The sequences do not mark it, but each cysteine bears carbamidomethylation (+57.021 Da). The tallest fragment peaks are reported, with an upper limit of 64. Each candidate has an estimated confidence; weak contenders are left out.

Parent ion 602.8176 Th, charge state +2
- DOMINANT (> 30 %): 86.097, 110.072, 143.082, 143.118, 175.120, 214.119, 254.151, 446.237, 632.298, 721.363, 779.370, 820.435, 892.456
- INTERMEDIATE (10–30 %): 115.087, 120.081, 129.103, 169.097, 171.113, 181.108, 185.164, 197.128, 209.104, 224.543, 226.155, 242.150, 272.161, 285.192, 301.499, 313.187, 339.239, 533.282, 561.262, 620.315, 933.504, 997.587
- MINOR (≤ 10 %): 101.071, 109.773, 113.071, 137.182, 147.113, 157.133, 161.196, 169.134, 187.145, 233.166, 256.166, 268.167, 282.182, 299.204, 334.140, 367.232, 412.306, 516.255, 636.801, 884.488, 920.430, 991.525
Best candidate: AAAVLFADAAER
Confidence: fairly confident
Runners-up: none in contention
Error: -3.4 ppm
Matched intensity: 52%
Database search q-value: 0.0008
Order not shown by the fragments: A9-E11
Assignments: b3 = 214.119 | y7 = 779.370 | y8 = 892.456 | immonium L/I = 86.097 | b2 = 143.082 | y4 = 446.237 | y1 = 175.120 | y6 = 632.298 | a4 = 285.192 | b4 = 313.187 | a2 = 115.087 | immonium F = 120.081 | y5 = 561.262 | internal-AAV = 242.150 | y9 = 991.525 | internal-FAD = 334.140
Likely also present: LGTLVTSPNFR, 2+, precursor 602.84. Ions: b2 = 171.113 | b3 = 272.161 | y4 = 533.282 | y5 = 620.315 | y6 = 721.363 | y7 = 820.435

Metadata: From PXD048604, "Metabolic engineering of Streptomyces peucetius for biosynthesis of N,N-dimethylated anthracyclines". The sample is from Streptomyces peucetius subsp. caesius. The peptides come from proteins digested with trypsin. The measurements used Q Exactive HF as the mass spectrometer and HCD for fragmentation.